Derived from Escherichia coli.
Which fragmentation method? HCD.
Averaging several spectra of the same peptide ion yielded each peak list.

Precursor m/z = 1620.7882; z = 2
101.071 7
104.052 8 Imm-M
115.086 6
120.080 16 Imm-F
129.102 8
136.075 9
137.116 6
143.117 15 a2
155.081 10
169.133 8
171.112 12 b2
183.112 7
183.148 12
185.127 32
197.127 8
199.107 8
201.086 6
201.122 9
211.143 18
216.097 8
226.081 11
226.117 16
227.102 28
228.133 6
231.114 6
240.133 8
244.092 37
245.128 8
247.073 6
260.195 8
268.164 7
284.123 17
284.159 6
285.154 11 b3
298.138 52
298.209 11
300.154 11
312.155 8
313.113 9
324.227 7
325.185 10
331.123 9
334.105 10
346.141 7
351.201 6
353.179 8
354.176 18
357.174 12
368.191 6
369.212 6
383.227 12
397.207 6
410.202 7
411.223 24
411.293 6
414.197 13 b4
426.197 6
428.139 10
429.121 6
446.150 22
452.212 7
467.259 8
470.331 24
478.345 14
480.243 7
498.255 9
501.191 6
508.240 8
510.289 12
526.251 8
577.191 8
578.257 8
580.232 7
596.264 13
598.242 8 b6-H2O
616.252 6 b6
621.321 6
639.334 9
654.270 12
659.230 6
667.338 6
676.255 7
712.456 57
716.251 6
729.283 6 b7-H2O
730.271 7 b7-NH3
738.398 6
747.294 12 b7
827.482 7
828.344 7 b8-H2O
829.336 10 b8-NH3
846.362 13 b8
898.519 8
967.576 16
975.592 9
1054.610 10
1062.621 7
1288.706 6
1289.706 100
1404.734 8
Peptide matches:
1. GINESDMVLMPDASTAVIDPF[+0.9840]FADSTLIIR[+0.9840] (60%)